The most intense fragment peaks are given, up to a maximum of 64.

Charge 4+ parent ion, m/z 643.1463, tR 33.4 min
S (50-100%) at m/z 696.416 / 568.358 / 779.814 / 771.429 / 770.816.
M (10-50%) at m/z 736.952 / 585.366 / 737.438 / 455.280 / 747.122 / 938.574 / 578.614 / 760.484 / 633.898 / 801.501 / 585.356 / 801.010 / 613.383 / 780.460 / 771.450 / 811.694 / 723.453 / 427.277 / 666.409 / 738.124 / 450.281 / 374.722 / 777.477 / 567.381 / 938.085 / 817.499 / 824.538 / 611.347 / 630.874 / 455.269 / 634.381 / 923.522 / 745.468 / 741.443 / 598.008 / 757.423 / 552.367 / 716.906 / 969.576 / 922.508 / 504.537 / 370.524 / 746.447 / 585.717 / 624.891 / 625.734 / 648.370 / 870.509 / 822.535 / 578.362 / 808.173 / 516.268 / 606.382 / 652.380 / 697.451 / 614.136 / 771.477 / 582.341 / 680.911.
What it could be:
* RQGLLQPEKPIVLKVVPRDAVIT - 0.50
* RQGILQPEKPIVLKVVPRDAVIT - 0.50
Interpreted peaks, assuming the first:
427.277  a4
455.269  b4
568.358  b5
630.874  b11++
652.380  internal PRDAVI
696.416  b6
736.952  b13++
760.484  y14++
771.429  y7
779.814  b21+++
801.010  b14++
817.499  b22+++
824.538  y15++
870.509  y8
922.508  b8
969.576  y9

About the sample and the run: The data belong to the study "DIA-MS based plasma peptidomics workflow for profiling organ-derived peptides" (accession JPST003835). The material is from Mus musculus. Experimental condition: material: liver; extract: endogenous peptide extract. Data were acquired on peptides that had not been treated with a protease. Instrument = timsTOF HT.